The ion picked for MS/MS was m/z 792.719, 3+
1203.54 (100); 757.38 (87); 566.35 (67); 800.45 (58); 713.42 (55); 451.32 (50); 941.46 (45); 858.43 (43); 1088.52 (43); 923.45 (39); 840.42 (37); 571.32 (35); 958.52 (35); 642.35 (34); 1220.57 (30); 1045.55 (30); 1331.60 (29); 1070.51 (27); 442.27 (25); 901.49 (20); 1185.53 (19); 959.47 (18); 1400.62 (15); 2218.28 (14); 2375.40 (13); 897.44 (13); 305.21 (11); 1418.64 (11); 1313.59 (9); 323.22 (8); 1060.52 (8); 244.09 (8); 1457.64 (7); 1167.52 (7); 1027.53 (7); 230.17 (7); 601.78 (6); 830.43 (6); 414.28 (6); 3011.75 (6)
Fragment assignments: 451.32 is y1, 566.35 is y2, 713.42 is y3, 800.45 is y4, 901.49 is y5, 958.52 is y6, 1045.55 is y7, 442.27 is b1, 571.32 is b2, 642.35 is b3, 757.38 is b4, 858.43 is b5, 959.47 is b6, 1088.52 is b7, 1203.54 is b8, 1331.60 is b9, 1418.64 is b10, 1027.53 is y7-H2O, 840.42 is b5-H2O, 941.46 is b6-H2O, 1070.51 is b7-H2O, 1185.53 is b8-H2O, 1313.59 is b9-H2O, 1400.62 is b10-H2O, 1457.64 is b11-H2O, 414.28 is a1, 830.43 is a5, 1060.52 is a7, 244.09 is int(DQ), 305.21 is cleaved tag
Best hit: [TMTpro]-HEADTTEDQSGTSFDK[TMTpro]
Probability: 0.99
Formula: C87[13C]14H156N22[15N]4O39; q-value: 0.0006; Protein match: Sodium/potassium-transporting ATPase subunit alpha-3 (Atp1a3, P06687); Location: 388-403; Taxon: Rattus norvegicus; Precursor neutral mass: 2375.135 Da

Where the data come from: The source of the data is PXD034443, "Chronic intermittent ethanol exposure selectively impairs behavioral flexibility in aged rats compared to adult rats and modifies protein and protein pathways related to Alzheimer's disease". Source organism: Rattus norvegicus. Recorded for this sample: material: hippocampus; time: young adult (8 weeks old at start); tmt mix: ethanol gavage and water gavage rats; fraction: 8. enzyme=trypsin. The mass spectrometer used for acquisition was Q Exactive HF.